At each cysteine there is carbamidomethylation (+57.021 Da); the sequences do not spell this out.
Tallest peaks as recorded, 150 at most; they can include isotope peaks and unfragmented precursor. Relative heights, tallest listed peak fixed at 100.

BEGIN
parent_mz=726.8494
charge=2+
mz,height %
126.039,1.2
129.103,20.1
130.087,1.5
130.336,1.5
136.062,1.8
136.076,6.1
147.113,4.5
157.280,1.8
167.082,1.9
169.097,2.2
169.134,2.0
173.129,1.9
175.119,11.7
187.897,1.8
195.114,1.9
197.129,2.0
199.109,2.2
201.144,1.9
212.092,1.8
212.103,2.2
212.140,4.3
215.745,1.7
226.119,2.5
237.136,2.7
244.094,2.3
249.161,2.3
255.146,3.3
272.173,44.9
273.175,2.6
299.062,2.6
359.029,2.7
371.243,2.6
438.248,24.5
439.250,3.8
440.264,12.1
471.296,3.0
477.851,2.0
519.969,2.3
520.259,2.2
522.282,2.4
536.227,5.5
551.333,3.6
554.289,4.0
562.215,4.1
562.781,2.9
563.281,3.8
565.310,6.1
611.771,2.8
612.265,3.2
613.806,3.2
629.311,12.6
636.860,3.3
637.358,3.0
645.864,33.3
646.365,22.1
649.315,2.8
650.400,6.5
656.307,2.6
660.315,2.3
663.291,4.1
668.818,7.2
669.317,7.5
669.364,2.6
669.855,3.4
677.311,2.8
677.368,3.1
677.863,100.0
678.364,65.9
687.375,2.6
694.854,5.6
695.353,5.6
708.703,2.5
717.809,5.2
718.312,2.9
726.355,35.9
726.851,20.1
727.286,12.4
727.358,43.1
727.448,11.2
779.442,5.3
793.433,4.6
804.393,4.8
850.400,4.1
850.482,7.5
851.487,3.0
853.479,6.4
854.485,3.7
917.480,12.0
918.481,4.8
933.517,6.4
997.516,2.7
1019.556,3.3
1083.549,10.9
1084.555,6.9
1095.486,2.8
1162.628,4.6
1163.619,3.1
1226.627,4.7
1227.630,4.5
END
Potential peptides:
1. KTQM(ox)AEVLPS(ph)PR [0.99]
Monoisotopic mass: 1451.6844 Da | Matched intensity: 51% | Cleavages seen: 5 of 11 | Stretches of unproven order: K1-Q3, M4-V7, P9-S10
Ion assignments: y1 +R (175.119); y2 +P (272.173); y4 +PS(ph) (536.227); y5 +L (649.315); y9 (1095.486); b7 (804.393); b8 +L (917.480); y2-NH3 (255.146); y4-H3PO4 (438.248); y5-H3PO4 (551.333); y6-H3PO4 (650.400); y7-H3PO4 (779.442); y8-H3PO4 (850.482); y10-H3PO4++ (563.281); y11-H3PO4 (1226.627); y11-H3PO4++ (613.806); b2-H2O (212.140); b8-CH4SO (853.479); b9-NH3 (997.516); b10-H3PO4 (1083.549); precursor-H3PO4++ (677.863); precursor-CH4SO++ (694.854); precursor++ (726.851); int EVLP (439.250); y2 13C (273.175); precursor-H3PO4++ 13C (678.364); precursor-CH4SO++ 13C (695.353); y8-H3PO4 13C (851.487); b8-CH4SO 13C (854.485); b8 13C (918.481); b10-H3PO4 13C (1084.555); y11-H3PO4 13C (1227.630)

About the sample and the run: The study's record names Saccharomyces cerevisiae and Homo sapiens. Experimental condition: extract: phosphopeptides (Fe(III)-IMAC enrichment). Data acquired on Orbitrap Fusion Lumos.